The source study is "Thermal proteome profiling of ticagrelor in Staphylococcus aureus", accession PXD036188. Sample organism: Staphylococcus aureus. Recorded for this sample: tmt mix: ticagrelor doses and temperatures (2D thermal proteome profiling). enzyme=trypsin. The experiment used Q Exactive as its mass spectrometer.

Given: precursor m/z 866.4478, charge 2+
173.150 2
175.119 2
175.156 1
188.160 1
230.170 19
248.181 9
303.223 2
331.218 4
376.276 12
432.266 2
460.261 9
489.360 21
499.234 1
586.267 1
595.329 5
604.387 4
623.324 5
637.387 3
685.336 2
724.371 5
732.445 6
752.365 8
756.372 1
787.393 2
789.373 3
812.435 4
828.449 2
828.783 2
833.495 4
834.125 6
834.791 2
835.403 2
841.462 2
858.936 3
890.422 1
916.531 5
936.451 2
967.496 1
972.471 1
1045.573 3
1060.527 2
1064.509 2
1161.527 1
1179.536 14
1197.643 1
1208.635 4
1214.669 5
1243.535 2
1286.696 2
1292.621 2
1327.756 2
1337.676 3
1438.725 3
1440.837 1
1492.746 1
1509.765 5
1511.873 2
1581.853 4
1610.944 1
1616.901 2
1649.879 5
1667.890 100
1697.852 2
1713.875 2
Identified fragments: whole tag at 230.170; a1 at 303.223; b1 at 331.218; y1 at 376.276; a2 at 432.266; b2 at 460.261; y2 at 489.360; a3 at 595.329; y3 at 604.387; b3 at 623.324; a4 at 724.371; y4 at 732.445; b4 at 752.365; y5 at 833.495; b5-CH4SO at 835.403; y6-CH4SO at 916.531; b6-CH4SO at 936.451; y7-CH4SO at 1045.573; b7-CH4SO at 1064.509; b8-CH4SO at 1179.536; y8-CH4SO at 1208.635; b8 at 1243.535; b9-CH4SO at 1292.621; y9-CH4SO at 1337.676
Ranked matches: {"[TMT6plex]-TEYEM[Oxidation]TQDLK[TMT6plex]": 0.99}
Modified residues: a TMT 6/10/11-plex tag on the N-terminus, oxidation on M5 and a TMT 6/10/11-plex tag on K10; Formula: C69[13C]8H124N14[15N]2O26S; Theoretical neutral mass: 1730.8802 Da; Intensity explained: 42%; Source protein: CTP synthase (pyrG, P65923); Organism: Staphylococcus aureus; Precursor neutral mass: 1730.881 Da; Order not shown by the fragments: none